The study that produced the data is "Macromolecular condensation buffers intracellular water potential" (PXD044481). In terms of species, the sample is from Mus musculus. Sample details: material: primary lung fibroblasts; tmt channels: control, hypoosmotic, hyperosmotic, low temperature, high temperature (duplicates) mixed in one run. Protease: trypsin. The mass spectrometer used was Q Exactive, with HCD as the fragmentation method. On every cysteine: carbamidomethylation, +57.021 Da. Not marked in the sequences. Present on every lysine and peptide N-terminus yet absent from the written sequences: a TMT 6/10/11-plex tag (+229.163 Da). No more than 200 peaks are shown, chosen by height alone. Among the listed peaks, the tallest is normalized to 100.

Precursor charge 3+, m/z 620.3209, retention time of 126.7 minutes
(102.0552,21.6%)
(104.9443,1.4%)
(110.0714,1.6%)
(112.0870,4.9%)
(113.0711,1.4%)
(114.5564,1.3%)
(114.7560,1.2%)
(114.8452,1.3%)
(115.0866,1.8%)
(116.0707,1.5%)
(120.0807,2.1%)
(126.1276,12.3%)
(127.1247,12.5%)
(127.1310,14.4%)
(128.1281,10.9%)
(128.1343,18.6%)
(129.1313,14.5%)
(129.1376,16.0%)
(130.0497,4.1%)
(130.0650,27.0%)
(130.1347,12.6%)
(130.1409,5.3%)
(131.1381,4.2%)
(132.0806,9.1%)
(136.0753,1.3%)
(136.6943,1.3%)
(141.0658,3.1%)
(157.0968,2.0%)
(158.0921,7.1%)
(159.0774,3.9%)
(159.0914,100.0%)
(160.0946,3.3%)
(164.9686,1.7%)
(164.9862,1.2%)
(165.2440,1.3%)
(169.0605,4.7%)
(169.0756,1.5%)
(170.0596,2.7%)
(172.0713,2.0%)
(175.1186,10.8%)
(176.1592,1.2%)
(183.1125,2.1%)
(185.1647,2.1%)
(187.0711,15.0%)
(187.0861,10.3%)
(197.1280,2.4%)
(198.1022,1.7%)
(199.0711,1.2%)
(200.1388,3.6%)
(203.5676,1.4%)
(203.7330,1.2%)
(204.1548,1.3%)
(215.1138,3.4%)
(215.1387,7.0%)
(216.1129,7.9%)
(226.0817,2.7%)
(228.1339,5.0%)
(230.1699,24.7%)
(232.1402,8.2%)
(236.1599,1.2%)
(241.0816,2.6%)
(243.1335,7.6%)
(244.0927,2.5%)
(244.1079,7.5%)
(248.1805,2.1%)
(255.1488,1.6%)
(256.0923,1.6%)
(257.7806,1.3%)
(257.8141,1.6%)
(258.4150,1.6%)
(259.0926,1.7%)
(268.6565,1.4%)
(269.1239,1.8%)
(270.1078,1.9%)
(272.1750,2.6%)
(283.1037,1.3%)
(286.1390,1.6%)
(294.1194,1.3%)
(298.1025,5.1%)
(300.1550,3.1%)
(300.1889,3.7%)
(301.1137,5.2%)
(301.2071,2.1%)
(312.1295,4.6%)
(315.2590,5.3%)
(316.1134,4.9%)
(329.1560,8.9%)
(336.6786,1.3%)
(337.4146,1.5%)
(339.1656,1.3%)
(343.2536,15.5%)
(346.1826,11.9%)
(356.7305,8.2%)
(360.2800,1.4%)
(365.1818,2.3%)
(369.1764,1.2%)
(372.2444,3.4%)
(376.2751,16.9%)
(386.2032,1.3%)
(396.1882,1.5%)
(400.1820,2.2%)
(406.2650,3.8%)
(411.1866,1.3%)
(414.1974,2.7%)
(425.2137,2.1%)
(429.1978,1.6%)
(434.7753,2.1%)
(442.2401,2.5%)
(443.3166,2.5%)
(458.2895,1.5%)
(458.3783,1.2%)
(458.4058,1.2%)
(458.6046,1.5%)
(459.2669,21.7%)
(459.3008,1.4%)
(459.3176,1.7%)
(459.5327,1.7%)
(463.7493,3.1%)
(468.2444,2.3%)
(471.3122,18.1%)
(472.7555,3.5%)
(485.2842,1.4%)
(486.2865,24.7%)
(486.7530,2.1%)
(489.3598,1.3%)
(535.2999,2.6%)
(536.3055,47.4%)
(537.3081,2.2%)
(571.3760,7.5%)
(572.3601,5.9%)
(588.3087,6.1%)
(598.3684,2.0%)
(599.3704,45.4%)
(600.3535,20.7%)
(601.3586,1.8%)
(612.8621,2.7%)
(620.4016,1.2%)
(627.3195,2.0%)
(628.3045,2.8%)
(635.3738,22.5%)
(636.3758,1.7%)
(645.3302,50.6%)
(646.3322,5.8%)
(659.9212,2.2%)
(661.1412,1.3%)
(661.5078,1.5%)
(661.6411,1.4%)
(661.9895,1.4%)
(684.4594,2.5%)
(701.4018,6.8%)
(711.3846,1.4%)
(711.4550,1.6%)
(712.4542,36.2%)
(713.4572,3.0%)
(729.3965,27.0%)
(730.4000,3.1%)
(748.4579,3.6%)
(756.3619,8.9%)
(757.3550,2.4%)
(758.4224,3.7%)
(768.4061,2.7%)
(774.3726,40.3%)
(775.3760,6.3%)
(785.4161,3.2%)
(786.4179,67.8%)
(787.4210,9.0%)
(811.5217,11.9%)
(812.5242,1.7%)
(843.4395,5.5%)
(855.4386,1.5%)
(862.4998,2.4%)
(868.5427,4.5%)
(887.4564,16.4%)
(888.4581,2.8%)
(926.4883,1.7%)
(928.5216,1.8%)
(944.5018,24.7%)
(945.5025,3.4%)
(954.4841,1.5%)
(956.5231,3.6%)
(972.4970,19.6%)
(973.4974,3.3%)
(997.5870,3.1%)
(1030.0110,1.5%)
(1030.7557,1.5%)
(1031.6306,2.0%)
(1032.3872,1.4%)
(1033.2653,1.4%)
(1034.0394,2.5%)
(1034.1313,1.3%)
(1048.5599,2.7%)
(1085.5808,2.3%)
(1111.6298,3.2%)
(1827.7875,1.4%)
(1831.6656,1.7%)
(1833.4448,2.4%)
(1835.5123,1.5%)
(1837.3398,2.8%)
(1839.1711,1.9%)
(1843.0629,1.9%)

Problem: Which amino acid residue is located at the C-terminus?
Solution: Arginine (R).

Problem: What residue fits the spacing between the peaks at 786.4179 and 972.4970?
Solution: A difference of 186.0791 is observed; it matches tryptophan (W), residue mass 186.0793.

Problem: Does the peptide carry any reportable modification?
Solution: No, none to report.

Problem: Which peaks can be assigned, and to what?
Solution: y1 = 175.1186, y2 = 232.1402, y3 = 346.1826, y4 = 459.2669, y5 = 588.3087, y6 = 645.3302, y7 = 774.3726, y8 = 887.4564, b1 = 343.2536, b2 = 471.3122, b3 = 600.3535, b4 = 729.3965, b5 = 786.4179, b6 = 972.4970, b7 = 1085.5808, y1-NH3 = 158.0921, y2-NH3 = 215.1138, y3-NH3 = 329.1560, y4-NH3 = 442.2401, y6-H2O = 627.3195, y6-NH3 = 628.3045, y7-H2O = 756.3619, b4-H2O = 711.3846, b5-H2O = 768.4061, b6-H2O = 954.4841, a1 = 315.2590, a2 = 443.3166, a3 = 572.3601, a4 = 701.4018, a5 = 758.4224, a6 = 944.5018, EG-CO internal = 159.0774, EG-H2O internal = 169.0605, NG internal = 172.0713, EG internal = 187.0711, LN-CO internal = 200.1388, LE-CO internal = 215.1387, GW-CO internal = 216.1129, LN internal = 228.1339, EE-H2O internal = 241.0816, LE internal = 243.1335, GW internal = 244.1079, EE internal = 259.0926, EEG-H2O internal = 298.1025, LEG internal = 300.1550, EEG internal = 316.1134, GELN internal = 414.1974, LEGE internal = 429.1978, immonium E = 102.0552, immonium R-NH3 = 112.0870, immonium W = 159.0914, whole tag = 230.1699, reporter ion = 126.1276, reporter ion = 127.1247, reporter ion = 127.1310, reporter ion = 128.1281, reporter ion = 128.1343, reporter ion = 129.1313, reporter ion = 129.1376, reporter ion = 130.1347, reporter ion = 130.1409, reporter ion = 131.1381, immonium W isotope = 160.0946, b3 isotope = 601.3586, y6 isotope = 646.3322, b4 isotope = 730.4000, y7 isotope = 775.3760, b5 isotope = 787.4210, y8 isotope = 888.4581, a6 isotope = 945.5025, b6 isotope = 973.4974

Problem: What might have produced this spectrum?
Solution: LQEEGWLEGELNGR 99%
Likely interfering peptide: AANILVGENLVCK/3 at m/z 620.36, with b2 = 372.2444, y1 = 376.2751, b3 = 486.2865, y2 = 536.3055, b4 = 599.3704, y3 = 635.3738, b5 = 712.4542, y4 = 748.4579, b6 = 811.5217, y5 = 862.4998, b7 = 868.5427, b8 = 997.5870, y7 = 1048.5599, b9 = 1111.6298